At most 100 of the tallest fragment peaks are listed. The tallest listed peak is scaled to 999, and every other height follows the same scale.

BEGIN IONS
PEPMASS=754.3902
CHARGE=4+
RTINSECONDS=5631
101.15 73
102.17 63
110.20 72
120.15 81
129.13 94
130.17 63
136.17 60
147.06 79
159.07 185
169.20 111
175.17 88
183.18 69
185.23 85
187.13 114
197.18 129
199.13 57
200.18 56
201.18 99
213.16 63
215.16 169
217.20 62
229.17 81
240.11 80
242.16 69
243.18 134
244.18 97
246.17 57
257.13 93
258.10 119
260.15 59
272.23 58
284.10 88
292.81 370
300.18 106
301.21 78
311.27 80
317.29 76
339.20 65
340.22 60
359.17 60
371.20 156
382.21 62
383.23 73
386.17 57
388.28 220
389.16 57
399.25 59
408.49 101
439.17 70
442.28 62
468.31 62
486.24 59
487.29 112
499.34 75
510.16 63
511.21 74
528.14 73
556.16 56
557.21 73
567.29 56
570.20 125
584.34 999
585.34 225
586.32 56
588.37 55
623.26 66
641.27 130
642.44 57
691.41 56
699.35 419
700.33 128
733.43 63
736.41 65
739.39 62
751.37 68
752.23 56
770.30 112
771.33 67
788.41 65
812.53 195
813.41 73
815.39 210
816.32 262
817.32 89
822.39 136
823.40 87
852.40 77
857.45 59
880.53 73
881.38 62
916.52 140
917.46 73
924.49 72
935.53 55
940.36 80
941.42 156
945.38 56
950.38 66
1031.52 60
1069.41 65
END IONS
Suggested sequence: IEQQAAELGWEALHQQLQEIDPVAAAR - 0.99
Chemical formula: C132H208N38O43
Precursor error: +2.0 ppm
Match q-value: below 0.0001
Observed mass: 3013.532 Da
Residues whose order the peaks leave open: I1-E2, L8-G9, W10-E11, A12-L13, H14-L17
Fragment assignments: 175.17: y1 | 246.17: y2 | 317.29: y3 | 388.28: y4 | 487.29: y5 | 584.34: y6 | 292.81: y6(2+) | 699.35: y7 | 812.53: y8 | 941.42: y9 | 1069.41: y10 | 788.41: y14(2+) | 880.53: y16(2+) | 243.18: b2 | 371.20: b3 | 499.34: b4 | 570.20: b5 | 641.27: b6 | 770.30: b7 | 940.36: b9 | 229.17: y2-NH3 | 300.18: y3-NH3 | 623.26: b6-H2O | 215.16: a2 | 110.20: imm. H | 159.07: imm. W | 389.16: y4 isotope | 585.34: y6 isotope | 642.44: b6 isotope | 700.33: y7 isotope | 771.33: b7 isotope | 813.41: y8 isotope

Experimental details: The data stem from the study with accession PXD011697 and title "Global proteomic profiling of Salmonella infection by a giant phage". Origin (species): Salmonella phage SPN3US. Experimental condition: material: cells; medium: M9CA medium with glucose. Peptides were generated by digestion with trypsin. Note that the instrument was Orbitrap Fusion Lumos. Expect fragment mass errors of up to 0.5 m/z.